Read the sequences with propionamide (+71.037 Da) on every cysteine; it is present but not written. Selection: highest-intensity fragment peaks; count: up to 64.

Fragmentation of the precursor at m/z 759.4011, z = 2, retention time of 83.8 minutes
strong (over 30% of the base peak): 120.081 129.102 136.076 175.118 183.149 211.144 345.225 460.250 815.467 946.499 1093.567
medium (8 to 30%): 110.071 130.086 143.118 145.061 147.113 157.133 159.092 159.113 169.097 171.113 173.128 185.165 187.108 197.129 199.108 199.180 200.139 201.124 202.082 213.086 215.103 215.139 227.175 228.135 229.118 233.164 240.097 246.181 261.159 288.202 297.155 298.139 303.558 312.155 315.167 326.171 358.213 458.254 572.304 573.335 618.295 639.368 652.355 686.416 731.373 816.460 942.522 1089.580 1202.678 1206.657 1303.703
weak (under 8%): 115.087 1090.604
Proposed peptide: VDPLFMELLN(deam)GIR (0.99)
Chemical formula: C69H112N16O20S; Theoretical neutral mass: 1516.7960 Da; Intensity explained: 67%; Cleavages seen: 11 of 12
Identified fragments: [(120.081, "F immonium"), (143.118, "internal-GI-CO"), (171.113, "internal-GI"), (175.118, "y1"), (183.149, "internal-PL-CO"), (187.108, "a2"), (199.180, "internal-LL-CO"), (201.124, "internal-LN(deam)-CO"), (211.144, "internal-PL"), (213.086, "internal-DP"), (215.103, "b2"), (227.175, "internal-LL"), (229.118, "internal-LN(deam)"), (233.164, "internal-LF-CO"), (261.159, "internal-LF"), (288.202, "y2"), (312.155, "b3"), (326.171, "internal-DPL"), (345.225, "y3"), (358.213, "internal-PLF"), (460.250, "y4"), (572.304, "b5"), (573.335, "y5"), (618.295, "internal-PLFME"), (652.355, "y11^2"), (686.416, "y6"), (731.373, "internal-PLFMEL"), (815.467, "y7"), (946.499, "y8"), (1093.567, "y9"), (1206.657, "y10"), (1303.703, "y11")]

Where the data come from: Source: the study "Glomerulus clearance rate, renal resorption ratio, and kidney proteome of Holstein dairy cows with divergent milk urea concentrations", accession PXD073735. Derived from Bos taurus. Kidney cortex and medulla powder was lysed, separated by SDS-PAGE, and each lane cut into 10 slices for in-gel trypsin digestion. Peptides were run on EASY-nLC 1200 C18 nanoLC with a Q Exactive HF Orbitrap; slice data merged per animal. Experimental condition: strain: German Holstein; material: kidney cortex and medulla; medium: total mixed ration, 15% crude protein. Digestion was done with trypsin. Mass spectrometer: Q Exactive HF.